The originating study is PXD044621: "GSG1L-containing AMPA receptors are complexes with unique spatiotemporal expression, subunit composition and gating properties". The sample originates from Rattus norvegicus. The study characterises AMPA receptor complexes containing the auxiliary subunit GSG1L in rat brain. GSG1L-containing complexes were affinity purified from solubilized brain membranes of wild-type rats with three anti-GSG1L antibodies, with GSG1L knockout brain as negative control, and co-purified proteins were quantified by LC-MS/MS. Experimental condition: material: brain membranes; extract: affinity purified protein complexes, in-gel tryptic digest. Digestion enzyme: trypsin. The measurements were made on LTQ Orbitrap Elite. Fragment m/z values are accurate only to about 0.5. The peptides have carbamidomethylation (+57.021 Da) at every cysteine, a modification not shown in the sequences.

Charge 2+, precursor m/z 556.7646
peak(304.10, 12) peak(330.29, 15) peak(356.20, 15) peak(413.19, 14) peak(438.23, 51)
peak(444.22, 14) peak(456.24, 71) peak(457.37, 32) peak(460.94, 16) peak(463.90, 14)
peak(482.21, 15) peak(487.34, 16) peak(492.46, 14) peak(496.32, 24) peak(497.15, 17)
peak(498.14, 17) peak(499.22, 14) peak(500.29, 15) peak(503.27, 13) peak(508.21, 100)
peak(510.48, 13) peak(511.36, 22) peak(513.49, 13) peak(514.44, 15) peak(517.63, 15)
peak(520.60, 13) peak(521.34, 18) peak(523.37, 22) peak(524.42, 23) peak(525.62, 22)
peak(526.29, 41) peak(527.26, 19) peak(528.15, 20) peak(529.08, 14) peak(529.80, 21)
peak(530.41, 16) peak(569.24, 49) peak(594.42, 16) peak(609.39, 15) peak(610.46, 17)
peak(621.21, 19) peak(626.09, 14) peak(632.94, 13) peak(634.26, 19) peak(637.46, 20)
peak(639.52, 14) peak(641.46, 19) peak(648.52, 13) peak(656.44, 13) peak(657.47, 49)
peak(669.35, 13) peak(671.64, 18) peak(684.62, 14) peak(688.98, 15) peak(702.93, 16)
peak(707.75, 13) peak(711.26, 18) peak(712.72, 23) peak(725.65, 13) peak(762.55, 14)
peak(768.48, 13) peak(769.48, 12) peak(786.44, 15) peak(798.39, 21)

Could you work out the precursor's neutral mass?
Result 1111.515 Da; calc: (m/z − 1.00728) × 2.

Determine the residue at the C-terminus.
L/I = leucine or isoleucine.

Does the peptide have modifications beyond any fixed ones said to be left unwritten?
Yes. Modification(s): cyclisation to pyroglutamate on the N-terminus.

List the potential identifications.
(pyro)-QQSEISTHSI (90%)

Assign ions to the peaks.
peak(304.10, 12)[?] peak(330.29, 15)[?] peak(356.20, 15)[y3] peak(413.19, 14)[?] peak(438.23, 51)[b4-18]
peak(444.22, 14)[?] peak(456.24, 71)[b4] peak(457.37, 32)[?] peak(460.94, 16)[?] peak(463.90, 14)[?]
peak(482.21, 15)[?] peak(487.34, 16)[?] peak(492.46, 14)[?] peak(496.32, 24)[?] peak(497.15, 17)[?]
peak(498.14, 17)[?] peak(499.22, 14)[?] peak(500.29, 15)[?] peak(503.27, 13)[?] peak(508.21, 100)[?]
peak(510.48, 13)[?] peak(511.36, 22)[?] peak(513.49, 13)[?] peak(514.44, 15)[?] peak(517.63, 15)[?]
peak(520.60, 13)[?] peak(521.34, 18)[?] peak(523.37, 22)[?] peak(524.42, 23)[?] peak(525.62, 22)[?]
peak(526.29, 41)[?] peak(527.26, 19)[?] peak(528.15, 20)[?] peak(529.08, 14)[?] peak(529.80, 21)[?]
peak(530.41, 16)[?] peak(569.24, 49)[b5] peak(594.42, 16)[?] peak(609.39, 15)[?] peak(610.46, 17)[?]
peak(621.21, 19)[?] peak(626.09, 14)[?] peak(632.94, 13)[?] peak(634.26, 19)[?] peak(637.46, 20)[?]
peak(639.52, 14)[?] peak(641.46, 19)[?] peak(648.52, 13)[?] peak(656.44, 13)[b6] peak(657.47, 49)[y6]
peak(669.35, 13)[?] peak(671.64, 18)[?] peak(684.62, 14)[?] peak(688.98, 15)[?] peak(702.93, 16)[?]
peak(707.75, 13)[?] peak(711.26, 18)[?] peak(712.72, 23)[?] peak(725.65, 13)[?] peak(762.55, 14)[?]
peak(768.48, 13)[?] peak(769.48, 12)[?] peak(786.44, 15)[y7] peak(798.39, 21)[?]